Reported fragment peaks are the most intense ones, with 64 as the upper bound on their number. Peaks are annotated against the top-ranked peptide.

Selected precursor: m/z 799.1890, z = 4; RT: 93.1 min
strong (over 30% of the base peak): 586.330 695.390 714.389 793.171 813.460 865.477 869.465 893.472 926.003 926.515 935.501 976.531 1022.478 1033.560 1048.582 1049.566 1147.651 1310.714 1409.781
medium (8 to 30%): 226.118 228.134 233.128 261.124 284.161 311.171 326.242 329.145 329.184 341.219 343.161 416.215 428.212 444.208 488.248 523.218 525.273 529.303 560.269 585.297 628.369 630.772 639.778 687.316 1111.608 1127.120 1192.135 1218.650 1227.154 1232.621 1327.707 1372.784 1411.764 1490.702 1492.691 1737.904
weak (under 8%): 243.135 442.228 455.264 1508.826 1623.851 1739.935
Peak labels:
311.171 → internal-TNI-H2O
326.242 → b3
329.145 → internal-NDV
329.184 → internal-TNI
343.161 → internal-IND
416.215 → internal-LSTN
428.212 → internal-NIAE
442.228 → internal-INDV
444.208 → internal-TIND
628.369 → b6
869.465 → y15++
926.003 → y16++
935.501 → y8
976.531 → y17++
1048.582 → y9
1111.608 → b11-H2O
1127.120 → y20++
1147.651 → y10
1218.650 → y22-NH3++
1227.154 → y22++
1310.714 → y11
1409.781 → y12
1737.904 → y15
Suggested sequence: VILSTNIAETSITINDVVYVIDSCKQKVK [0.99]
Molecular formula: C141H241N35O46S
Calculated mass: 3192.7316 Da
Precursor error: -1.5 ppm
Share of listed intensity explained: 40%
Source protein: ATP-dependent RNA helicase A (Dhx9, O70133)
Measured neutral mass: 3192.727 Da
Order not shown by the fragments: V1-L3, S4-N6, A8-E9, T10-I12, N15-V17, D22-K29

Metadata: The sample analysed here came from Mus musculus. The protein sample was treated with trypsin for digestion. The fragmentation method was HCD, and the measurements were made on Q Exactive HF-X.